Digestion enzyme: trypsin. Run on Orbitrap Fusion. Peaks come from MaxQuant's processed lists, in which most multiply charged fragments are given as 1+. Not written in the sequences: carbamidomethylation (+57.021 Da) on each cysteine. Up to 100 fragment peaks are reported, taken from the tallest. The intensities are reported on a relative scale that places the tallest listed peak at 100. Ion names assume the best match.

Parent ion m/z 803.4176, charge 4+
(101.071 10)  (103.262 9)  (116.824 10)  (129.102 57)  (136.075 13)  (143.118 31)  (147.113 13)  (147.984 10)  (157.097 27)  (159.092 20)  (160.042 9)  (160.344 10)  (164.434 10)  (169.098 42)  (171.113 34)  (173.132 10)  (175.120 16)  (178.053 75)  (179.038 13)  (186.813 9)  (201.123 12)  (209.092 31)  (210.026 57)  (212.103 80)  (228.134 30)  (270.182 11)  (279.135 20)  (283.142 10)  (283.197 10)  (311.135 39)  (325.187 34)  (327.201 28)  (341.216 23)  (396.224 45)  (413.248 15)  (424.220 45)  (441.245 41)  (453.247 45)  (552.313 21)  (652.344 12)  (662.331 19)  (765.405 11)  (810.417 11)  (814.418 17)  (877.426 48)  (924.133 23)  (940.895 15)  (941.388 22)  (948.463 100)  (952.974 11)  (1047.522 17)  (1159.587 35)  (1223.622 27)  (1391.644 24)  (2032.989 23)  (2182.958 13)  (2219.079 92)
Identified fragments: {"101.071": "immonium Q", "129.102": "a2", "143.118": "GL-CO internal", "147.113": "y1", "157.097": "b2", "171.113": "GL internal", "212.103": "NP internal", "228.134": "NI internal", "270.182": "b3", "325.187": "PNI internal", "327.201": "b4", "341.216": "IQV internal", "413.248": "a5", "424.220": "b5-NH3", "441.245": "b5", "453.247": "PNIQ internal", "552.313": "PNIQV internal", "652.344": "b7", "662.331": "y5", "877.426": "y7", "924.133": "y26+++", "948.463": "y8", "1047.522": "y9", "1159.587": "y22++", "1223.622": "y23++", "1391.644": "y13", "2032.989": "y19", "2219.079": "y21"}
Candidate peptides:
1. VGLGNPNIQVSVEGDKVIASGEVASQEEKEK - 0.99
Modified residues: none
Molecular formula: C136H228N38O51
Intensity explained: 62%
Cleavages seen: 15 of 30
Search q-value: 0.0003
Measured neutral mass: 3209.641 Da